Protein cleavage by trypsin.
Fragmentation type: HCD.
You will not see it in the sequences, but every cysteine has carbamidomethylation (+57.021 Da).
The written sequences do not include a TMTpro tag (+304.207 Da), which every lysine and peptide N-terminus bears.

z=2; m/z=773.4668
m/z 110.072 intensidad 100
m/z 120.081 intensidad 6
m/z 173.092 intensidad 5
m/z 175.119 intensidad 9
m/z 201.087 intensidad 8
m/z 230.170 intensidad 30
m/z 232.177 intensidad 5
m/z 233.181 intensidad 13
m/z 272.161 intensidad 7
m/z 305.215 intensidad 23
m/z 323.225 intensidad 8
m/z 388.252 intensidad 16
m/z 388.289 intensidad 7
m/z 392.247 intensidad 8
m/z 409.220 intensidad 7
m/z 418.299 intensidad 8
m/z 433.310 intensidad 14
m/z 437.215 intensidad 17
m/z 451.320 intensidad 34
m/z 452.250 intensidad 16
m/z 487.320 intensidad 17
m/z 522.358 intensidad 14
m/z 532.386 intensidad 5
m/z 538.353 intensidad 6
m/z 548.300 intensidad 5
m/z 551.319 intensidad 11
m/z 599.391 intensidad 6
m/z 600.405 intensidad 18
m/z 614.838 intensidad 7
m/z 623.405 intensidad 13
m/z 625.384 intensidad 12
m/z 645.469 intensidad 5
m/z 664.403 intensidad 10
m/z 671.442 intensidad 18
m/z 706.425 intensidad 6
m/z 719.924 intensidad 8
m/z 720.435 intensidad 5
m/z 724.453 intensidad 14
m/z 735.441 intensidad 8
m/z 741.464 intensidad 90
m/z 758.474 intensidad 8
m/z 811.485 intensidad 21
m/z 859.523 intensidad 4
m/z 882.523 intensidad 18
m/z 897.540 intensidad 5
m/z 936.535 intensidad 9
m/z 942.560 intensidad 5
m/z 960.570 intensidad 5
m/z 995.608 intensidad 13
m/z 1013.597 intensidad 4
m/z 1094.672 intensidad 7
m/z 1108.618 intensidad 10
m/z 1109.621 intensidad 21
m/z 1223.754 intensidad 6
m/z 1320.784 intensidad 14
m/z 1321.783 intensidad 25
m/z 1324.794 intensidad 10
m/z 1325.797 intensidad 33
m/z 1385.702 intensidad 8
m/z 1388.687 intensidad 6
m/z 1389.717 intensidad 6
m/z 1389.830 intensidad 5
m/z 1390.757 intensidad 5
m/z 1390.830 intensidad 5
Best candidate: M(+15.99)VLASTTAK, 50%; M(+15.99)VIASTTAK, 50%
Assignments (top candidate):
* 272.16 = int. LAS
* 305.22 = whole tag
* 433.31 = y1-H2O
* 451.32 = y1
* 452.25 = b1
* 487.32 = b2-CH4SO
* 522.36 = y2
* 551.32 = b2
* 600.41 = b3-CH4SO
* 623.41 = y3
* 664.40 = b3
* 671.44 = b4-CH4SO
* 724.45 = y4
* 735.44 = b4
* 741.46 = precursor-CH4SO++
* 758.47 = b5-CH4SO
* 811.49 = y5
* 859.52 = b6-CH4SO
* 882.52 = y6
* 960.57 = b7-CH4SO
* 995.61 = y7
* 1094.67 = y8